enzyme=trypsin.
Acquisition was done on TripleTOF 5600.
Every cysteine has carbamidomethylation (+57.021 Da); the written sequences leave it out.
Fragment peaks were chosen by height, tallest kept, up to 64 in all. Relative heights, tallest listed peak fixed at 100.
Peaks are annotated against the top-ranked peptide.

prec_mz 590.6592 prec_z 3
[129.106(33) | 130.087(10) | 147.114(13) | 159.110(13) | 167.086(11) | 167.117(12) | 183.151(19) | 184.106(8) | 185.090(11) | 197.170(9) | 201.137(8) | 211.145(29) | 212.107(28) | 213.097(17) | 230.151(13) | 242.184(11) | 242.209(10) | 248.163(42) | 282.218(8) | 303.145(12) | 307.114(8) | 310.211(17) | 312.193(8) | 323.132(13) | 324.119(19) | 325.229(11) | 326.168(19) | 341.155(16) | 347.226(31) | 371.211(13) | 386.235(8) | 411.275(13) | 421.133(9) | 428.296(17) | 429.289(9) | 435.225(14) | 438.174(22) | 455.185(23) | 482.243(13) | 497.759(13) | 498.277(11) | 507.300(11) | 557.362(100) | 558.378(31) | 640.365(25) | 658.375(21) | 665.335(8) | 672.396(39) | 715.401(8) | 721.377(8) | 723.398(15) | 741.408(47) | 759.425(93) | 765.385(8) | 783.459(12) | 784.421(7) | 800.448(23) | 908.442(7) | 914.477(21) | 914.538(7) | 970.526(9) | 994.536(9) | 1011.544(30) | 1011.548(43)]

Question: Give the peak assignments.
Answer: 147.11 y1 +K; 248.16 y2 +T; 347.23 y3 +V; 557.36 y5 +PL; 672.40 y6 +D; 800.45 y7 +Q; 914.48 y8 +N; 1011.55 y9 +P; 721.38 y13^2; 242.18 b2 +KL; 658.38 b6; 759.43 b7 +T; 970.53 b9 +PN; 130.09 y1-NH3; 230.15 y2-H2O; 994.54 y9-NH3; 497.76 y9-NH3^2; 312.19 b3-NH3; 640.37 b6-H2O; 741.41 b7-H2O; 371.21 b7-H2O^2; 211.15 int(PL); 310.21 int(PLV); 326.17 int(DPL); 455.19 int(PNQD)

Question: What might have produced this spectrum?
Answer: KLSVETTPNQDPLVTK (99%)

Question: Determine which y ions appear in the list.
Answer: y1, y2, y3, y5, y6, y7, y8, y9 and y13.

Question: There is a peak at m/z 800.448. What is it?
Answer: m/z 800.448 represents y7, namely the last 7 residues (QDPLVTK), charge 1+.